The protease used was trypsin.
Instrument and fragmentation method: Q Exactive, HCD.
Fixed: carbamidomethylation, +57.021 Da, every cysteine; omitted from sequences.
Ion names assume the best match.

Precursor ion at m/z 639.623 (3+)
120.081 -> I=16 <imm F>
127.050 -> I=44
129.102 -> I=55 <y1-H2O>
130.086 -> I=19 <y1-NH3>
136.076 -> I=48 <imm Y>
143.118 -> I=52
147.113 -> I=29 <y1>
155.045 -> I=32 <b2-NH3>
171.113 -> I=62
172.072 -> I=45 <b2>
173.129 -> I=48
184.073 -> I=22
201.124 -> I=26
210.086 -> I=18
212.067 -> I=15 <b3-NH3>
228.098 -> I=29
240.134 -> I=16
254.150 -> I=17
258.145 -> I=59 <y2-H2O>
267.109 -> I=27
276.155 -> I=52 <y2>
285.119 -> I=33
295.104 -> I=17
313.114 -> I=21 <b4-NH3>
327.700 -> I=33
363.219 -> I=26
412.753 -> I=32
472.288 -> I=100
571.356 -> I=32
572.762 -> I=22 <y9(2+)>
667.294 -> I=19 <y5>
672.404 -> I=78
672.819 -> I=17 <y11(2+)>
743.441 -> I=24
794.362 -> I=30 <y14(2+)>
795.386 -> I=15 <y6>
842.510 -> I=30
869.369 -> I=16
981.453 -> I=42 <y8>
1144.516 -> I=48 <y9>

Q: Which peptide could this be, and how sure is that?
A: GNGTGGESIYGEKFEDEK - 0.99